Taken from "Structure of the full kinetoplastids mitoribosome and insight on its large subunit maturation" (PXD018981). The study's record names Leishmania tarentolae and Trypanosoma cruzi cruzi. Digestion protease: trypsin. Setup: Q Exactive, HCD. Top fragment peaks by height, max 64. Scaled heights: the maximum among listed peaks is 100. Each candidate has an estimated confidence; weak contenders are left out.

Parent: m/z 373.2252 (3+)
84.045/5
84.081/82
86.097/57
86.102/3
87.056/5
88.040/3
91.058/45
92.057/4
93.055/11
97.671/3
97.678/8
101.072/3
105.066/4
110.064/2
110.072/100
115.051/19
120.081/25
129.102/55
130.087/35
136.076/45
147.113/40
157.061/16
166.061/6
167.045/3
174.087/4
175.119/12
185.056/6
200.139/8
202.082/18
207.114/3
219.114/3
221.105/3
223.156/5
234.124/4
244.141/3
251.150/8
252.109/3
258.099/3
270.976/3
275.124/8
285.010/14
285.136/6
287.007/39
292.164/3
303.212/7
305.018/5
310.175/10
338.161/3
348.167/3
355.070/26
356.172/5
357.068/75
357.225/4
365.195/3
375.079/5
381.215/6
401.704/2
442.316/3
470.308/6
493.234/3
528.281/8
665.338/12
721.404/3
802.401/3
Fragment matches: 147.11 [y1]; 244.14 [b2]; 357.23 [b3]; 470.31 [b4]; 721.40 [b6]; 129.10 [y1-H2O]; 130.09 [y1-NH3]; 442.32 [a4]; 365.20 [IHN internal]; 84.08 [Imm-K-NH3]; 86.10 [Imm-L/I]; 87.06 [Imm-N]; 110.07 [Imm-H]
Suggested sequence: SRLIHNHLK (99%)
PTMs: none | Molecular formula: C49H84N18O12 | Error: +1.9 ppm | Matched intensity: 43% | Protein: Uncharacterized protein (LtaPh_0302100, A0A640K950) | Residues: 317-325 | Organism: Leishmania tarentolae | Order taken from the database: S1-R2, H5-N6, H7-L8
Probable second peptide in the scan: SNIHHFAYK [z=3] - 202.08 [b2]; 310.18 [y2]; 381.22 [y3]; 528.28 [y4]; 665.34 [y5]; 802.40 [y6]